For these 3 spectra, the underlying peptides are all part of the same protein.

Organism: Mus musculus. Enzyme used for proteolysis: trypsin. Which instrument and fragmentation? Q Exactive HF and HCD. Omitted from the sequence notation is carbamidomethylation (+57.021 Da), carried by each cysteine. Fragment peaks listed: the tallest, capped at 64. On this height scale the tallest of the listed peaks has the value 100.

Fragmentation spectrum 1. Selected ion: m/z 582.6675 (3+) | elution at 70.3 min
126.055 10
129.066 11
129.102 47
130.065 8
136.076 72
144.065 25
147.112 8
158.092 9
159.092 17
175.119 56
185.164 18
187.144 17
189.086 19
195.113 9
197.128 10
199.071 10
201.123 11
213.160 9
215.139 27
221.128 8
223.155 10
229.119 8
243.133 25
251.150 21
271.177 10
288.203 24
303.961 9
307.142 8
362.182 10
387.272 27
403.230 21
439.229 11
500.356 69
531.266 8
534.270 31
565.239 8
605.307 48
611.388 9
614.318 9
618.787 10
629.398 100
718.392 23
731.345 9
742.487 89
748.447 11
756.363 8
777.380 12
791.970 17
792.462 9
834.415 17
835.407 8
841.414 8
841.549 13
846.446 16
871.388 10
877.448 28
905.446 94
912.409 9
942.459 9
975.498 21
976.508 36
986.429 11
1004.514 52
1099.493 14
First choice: YSLRQEGAVLELVIR
Assignment confidence: secure, 99%
Peak labels: y5 629.398; b8 905.446; y6 742.487; immonium Y 136.076; y4 500.356; y1 175.119; b9 1004.514; a8 877.448; int. LE-CO 215.139; y3 387.272; int. LE 243.133; y2 288.203; int. VL-CO 185.164; y14^2+ 791.970; b7 834.415; y7 841.549; y13^2+ 748.447; int. GA 129.066; int. SL 201.123; y2-NH3 271.177; y5-H2O 611.388; y1-NH3 158.092; int. VL 213.160

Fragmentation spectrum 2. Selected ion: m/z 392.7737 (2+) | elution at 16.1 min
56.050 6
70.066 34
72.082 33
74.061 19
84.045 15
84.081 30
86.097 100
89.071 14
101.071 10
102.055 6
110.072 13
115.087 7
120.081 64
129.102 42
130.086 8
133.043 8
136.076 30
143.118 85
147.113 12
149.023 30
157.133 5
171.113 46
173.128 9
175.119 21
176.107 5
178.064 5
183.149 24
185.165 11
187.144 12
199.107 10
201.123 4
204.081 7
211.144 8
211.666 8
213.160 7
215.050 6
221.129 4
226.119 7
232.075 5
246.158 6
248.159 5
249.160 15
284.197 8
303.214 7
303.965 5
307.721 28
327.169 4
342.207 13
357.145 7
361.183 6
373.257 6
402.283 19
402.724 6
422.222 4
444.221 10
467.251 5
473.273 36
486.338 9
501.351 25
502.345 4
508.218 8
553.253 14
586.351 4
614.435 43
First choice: AVLVVRK
Assignment confidence: secure, 99%
Peak labels: immonium L/I 86.097; a2 143.118; b2 171.113; y5 614.435; y1-H2O 129.102; immonium V 72.082; immonium K-NH3 84.081; y5^2+ 307.721; y4 501.351; y3 402.283; y1 147.113; b3 284.197; y1-NH3 130.086; y2 303.214

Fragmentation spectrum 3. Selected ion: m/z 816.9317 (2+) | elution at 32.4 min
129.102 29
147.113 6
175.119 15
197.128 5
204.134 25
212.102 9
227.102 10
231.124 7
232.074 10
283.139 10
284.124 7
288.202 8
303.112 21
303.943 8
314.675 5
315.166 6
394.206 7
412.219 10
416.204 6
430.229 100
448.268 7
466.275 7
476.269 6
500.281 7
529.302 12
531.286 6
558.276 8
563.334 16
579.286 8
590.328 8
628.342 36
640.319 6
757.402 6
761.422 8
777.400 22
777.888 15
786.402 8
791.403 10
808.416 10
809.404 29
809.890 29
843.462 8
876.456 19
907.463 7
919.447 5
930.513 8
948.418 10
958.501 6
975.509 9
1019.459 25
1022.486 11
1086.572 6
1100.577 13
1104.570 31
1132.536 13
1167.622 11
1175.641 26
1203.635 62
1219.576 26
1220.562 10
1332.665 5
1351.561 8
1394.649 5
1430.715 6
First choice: FRESLKDVEVPEGK
Assignment confidence: secure, 99%
Peak labels: y4 430.229; b10 1203.635; b9 1104.570; y1-H2O 129.102; a10 1175.641; y2 204.134; b7 876.456; y5 529.302; precursor-NH3^2+ 808.416; y4-H2O 412.219; b6 761.422; int. PEG 284.124; b8-NH3 958.501; y7 757.402; y1 147.113; y3-H2O 315.166

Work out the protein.
Obscurin (Obscn, A2AAJ9).